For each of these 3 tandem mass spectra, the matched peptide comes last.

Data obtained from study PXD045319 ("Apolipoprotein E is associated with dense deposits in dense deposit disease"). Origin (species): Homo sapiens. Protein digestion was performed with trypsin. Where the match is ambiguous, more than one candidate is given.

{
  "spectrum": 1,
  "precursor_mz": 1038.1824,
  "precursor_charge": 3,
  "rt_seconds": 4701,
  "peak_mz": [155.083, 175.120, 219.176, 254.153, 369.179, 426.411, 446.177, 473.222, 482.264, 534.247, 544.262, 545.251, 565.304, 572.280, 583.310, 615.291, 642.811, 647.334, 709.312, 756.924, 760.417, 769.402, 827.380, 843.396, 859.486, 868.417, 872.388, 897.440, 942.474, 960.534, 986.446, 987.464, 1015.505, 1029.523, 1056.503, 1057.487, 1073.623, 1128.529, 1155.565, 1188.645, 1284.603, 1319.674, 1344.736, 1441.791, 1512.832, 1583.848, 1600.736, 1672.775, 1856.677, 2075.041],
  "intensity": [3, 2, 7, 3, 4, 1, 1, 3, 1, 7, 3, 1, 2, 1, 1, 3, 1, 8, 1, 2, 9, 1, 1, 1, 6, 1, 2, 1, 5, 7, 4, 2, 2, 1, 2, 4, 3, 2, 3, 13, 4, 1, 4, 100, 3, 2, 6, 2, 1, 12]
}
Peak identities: 175.120 [y1 +R]; 534.247 [y4 +NNM]; 647.334 [y5 +L]; 760.417 [y6 +L]; 859.486 [y7 +V]; 960.534 [y8 +T]; 1073.623 [y9 +L]; 1188.645 [y10 +D]; 1344.736 [y12 +GV]; 1441.791 [y13 +P]; 1512.832 [y14 +A]; 756.924 [y14(2+)]; 1583.848 [y15 +A]; 473.222 [b4]; 544.262 [b5 +A]; 615.291 [b6 +A]; 1056.503 [b11]; 1155.565 [b12 +V]; 1284.603 [b13 +E]; 1600.736 [b16 +MNA]; 155.083 [internal PG]; 254.153 [internal PGV]; 369.179 [internal PGVD]; 482.264 [internal PGVDL]; 583.310 [internal PGVDLT]
Top candidate: ALQC[Carbamidomethyl]AAGGNVNVEMNAAPGVDLTVLLNNMR
Chance of being right: 99%

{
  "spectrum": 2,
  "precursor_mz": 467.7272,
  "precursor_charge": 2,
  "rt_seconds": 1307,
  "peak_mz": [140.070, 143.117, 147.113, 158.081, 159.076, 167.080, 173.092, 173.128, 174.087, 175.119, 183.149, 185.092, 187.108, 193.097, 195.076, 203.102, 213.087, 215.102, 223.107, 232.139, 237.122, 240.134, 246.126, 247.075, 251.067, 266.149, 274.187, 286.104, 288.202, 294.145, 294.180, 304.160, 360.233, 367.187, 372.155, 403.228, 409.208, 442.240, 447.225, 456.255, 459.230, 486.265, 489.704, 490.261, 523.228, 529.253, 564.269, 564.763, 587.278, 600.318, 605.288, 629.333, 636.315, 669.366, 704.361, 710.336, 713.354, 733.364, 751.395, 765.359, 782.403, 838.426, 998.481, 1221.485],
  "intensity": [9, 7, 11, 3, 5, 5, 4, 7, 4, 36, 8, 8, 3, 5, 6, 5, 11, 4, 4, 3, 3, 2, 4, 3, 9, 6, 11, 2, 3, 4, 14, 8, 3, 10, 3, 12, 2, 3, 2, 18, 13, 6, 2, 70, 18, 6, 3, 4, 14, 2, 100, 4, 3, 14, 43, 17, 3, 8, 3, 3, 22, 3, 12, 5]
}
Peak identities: 175.119 [y1 +R]; 304.160 [y2 +E]; 403.228 [y3 +V]; 490.261 [y4 +S]; 605.288 [y5 +D]; 704.361 [y6 +V]; 237.122 [y4-NH3(2+)]; 587.278 [y5-H2O]; 294.145 [y5-H2O(2+)]; 213.087 [b2-H2O]; 203.102 [a2]; 187.108 [internal SV]; 215.102 [internal VD]
Top candidate: ETVDSVER
Chance of being right: 99%

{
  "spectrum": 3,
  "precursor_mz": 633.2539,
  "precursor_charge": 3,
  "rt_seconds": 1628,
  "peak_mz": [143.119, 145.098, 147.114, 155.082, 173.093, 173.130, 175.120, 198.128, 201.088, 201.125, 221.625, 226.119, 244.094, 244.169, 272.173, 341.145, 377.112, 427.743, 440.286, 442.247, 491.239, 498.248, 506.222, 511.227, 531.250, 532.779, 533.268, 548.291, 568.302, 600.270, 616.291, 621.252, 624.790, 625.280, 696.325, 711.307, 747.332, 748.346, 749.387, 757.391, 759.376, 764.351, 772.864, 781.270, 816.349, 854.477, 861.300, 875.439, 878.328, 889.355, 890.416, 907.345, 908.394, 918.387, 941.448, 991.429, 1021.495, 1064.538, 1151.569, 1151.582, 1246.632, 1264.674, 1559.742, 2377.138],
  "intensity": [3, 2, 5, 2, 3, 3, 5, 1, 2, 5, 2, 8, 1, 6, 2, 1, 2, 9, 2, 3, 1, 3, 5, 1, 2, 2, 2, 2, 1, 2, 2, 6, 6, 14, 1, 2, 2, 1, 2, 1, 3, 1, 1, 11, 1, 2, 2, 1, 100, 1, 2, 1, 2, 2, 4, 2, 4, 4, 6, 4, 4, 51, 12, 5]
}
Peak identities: 175.120 [y1 +R]; 506.222 [y4 +C[Carbamidomethyl]NG]; 621.252 [y5 +D]; 781.270 [y6 +C[Carbamidomethyl]]; 878.328 [y7 +P]; 991.429 [y8 +L]; 173.093 [b2 +AT]; 531.250 [b6]; 747.332 [b8 +SE]; 907.345 [b9 +C[Carbamidomethyl]]; 861.300 [y7-NH3]; 155.082 [b2-H2O]; 226.119 [b3-H2O]; 600.270 [b7-H2O]; 889.355 [b9-H2O]; 145.098 [a2]; 201.088 [internal AE]
Top candidate: ATAESASEC[Carbamidomethyl]LPC[Carbamidomethyl]DC[Carbamidomethyl]NGR
Chance of being right: 99%